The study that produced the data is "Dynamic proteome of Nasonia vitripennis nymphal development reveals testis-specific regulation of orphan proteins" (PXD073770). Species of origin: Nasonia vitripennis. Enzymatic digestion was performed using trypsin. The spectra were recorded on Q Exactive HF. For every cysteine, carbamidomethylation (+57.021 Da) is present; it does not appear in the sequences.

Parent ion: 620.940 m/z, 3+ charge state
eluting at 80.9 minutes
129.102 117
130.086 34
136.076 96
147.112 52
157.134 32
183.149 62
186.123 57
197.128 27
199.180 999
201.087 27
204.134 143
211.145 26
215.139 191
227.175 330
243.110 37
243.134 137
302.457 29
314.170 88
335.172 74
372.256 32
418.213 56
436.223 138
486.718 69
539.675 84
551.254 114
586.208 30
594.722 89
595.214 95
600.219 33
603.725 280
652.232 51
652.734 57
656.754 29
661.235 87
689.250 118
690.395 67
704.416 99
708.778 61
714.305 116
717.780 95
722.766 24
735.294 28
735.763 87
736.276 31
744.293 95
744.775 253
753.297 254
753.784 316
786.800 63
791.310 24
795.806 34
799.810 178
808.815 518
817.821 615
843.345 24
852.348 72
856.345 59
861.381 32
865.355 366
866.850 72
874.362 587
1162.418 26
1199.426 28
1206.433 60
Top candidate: no confident match